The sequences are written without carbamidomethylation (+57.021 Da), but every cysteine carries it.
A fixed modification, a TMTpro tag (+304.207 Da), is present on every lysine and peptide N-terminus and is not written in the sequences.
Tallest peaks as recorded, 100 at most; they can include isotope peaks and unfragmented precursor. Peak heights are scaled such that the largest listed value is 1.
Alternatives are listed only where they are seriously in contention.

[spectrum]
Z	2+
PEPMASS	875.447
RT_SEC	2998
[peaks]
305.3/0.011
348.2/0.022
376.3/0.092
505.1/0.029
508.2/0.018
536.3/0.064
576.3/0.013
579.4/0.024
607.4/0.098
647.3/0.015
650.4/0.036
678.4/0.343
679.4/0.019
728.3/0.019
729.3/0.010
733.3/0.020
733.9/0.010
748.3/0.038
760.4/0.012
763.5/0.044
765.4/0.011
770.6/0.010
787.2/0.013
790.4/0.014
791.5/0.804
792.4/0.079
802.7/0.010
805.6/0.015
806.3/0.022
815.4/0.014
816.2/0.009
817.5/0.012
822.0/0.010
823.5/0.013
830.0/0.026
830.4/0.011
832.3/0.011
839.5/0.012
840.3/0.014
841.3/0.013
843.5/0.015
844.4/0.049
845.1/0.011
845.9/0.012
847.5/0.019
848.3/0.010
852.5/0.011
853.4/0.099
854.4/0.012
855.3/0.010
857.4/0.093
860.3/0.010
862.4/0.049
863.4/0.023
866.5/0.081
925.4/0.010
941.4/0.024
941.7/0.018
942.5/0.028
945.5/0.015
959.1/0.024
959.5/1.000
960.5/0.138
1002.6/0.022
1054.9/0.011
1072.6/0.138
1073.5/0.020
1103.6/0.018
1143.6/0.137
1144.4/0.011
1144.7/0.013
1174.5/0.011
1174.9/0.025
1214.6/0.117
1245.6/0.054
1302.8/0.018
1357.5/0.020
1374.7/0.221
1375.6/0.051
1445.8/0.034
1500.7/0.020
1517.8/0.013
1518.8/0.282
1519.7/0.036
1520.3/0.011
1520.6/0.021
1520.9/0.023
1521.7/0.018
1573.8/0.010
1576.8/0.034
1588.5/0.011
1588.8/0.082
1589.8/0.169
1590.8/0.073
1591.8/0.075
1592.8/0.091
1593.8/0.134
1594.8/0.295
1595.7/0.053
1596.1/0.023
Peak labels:
ion	m/z
y5	505.1
y8 +TAA	748.3
y10 +GG	862.4
y11 +P	959.5
y12 +L	1072.6
y13 +A	1143.6
y14 +A	1214.6
y15 +C	1374.7
b1 +A	376.3
b2 +C	536.3
b3 +A	607.4
b4 +A	678.4
b5 +L	791.5
b8 +PGG	1002.6
b11 +TAA	1245.6
b14 +GTD	1518.8
y10-H2O	844.4
y11-NH3	942.5
a1	348.2
a3	579.4
a4	650.4
a5	763.5
precursor-H2O 2+	866.5
b4 isotope	679.4
b5 isotope	792.4
y10 isotope	863.4
y11 isotope	960.5
y12 isotope	1073.5
y13 isotope	1144.4
y15 isotope	1375.6
b14 isotope	1519.7
Candidates, best first:
1) ACAALPGGTAAGTDGR	very strong
PTMs: only the fixed ones
Chemical formula: C65[13C]7H121N21[15N]2O25S
Calculated monoisotopic mass: 1748.8800 Da
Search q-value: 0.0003
Source protein: Penicillin amidase (KY5_7669c, A0A291QME1)
Location: 580-595
Neutral mass: 1748.879 Da

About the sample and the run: In terms of species, the sample is from Streptomyces formicae. The sample: material: whole-cell biomass; medium: SFM agar; time: 5 days growth. Digestion of the proteins employed trypsin. Spectra from Orbitrap Eclipse, fragmentation method CID. Fragment masses are of low resolution, good to about 0.5 m/z.